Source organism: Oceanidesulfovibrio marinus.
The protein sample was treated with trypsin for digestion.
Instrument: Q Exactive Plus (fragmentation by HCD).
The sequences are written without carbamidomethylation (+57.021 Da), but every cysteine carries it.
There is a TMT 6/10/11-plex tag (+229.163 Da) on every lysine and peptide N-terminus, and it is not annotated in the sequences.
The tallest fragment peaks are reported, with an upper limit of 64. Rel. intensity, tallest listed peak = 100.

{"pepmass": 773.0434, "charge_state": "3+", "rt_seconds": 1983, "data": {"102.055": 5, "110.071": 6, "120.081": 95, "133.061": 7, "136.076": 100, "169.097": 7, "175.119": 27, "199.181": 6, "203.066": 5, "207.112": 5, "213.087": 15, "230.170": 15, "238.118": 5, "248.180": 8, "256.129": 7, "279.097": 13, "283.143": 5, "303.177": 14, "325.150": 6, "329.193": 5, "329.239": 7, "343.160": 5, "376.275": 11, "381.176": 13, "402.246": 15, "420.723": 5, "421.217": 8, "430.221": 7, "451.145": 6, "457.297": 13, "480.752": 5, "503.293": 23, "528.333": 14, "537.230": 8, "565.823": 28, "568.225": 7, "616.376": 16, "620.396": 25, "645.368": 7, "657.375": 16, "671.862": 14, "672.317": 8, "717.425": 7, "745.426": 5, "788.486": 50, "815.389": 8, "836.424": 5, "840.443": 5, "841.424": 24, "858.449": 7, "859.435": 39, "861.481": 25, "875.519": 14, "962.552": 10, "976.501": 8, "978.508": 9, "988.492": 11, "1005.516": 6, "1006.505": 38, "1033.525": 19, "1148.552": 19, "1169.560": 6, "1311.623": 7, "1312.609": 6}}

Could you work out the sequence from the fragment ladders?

The precursor at m/z 773.0434 with charge 3+ has a neutral mass of 2316.108 Da.

y ladder as read from the C-terminus, with water plus a proton (19.018) as the base:
y1 175.119: +156.101 = R
y2 303.177: +128.058 = Q
y3 402.246: +99.069 = V
y4 503.293: +101.047 = T
y5 616.376: +113.083 = L/I
y6 717.425: +101.049 = T
y8 861.481: +144.056 = tentatively G + S, order unknown
y9 976.501: +115.020 = D
y10 1033.525: +57.024 = G
y11 1148.552: +115.027 = D
y12 1311.623: +163.071 = Y
Spacing between the final y ion and MH+: 1005.49 = residues left unassigned

b series, N-terminal end first, starting from the mass of a proton (1.007):
b1 329.239: +328.232 = V with the terminal +229.16
b2 457.297: +128.058 = Q
b3 528.333: +71.036 = A
b4 657.375: +129.042 = E
b6 859.435: +202.060 = tentatively A + M, or D + S, order unknown
b7 1006.505: +147.070 = F
b8 1169.560: +163.055 = Y

Sequence with mass gaps: VQAE[202.060 Da]FYDGD[144.056 Da]TLTVQR. L is written for L/I.

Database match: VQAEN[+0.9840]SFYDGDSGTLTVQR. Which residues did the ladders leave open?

202.060: N[+0.9840]S, 202.059 by calculation
144.056: SG, 144.053 by calculation
The whole peptide comes to 2316.107 Da, against 2316.108 measured.

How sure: 0.95
Ions assigned: E immonium (102.06) | F immonium (120.08) | Y immonium (136.08) | y1 (175.12) | internal-N[+0.9840]S (203.07) | tag ion (230.17) | internal-YD (279.10) | y2 (303.18) | b1 (329.24) | y3 (402.25) | internal-YDGD (451.15) | b2 (457.30) | y4 (503.29) | b3 (528.33) | y5 (616.38) | b4 (657.38) | y6 (717.43) | b6-H2O (841.42) | b6 (859.44) | y8 (861.48) | y9 (976.50) | a7 (978.51) | b7-H2O (988.49) | b7 (1006.51) | y10 (1033.53) | y11 (1148.55) | b8 (1169.56) | y12 (1311.62)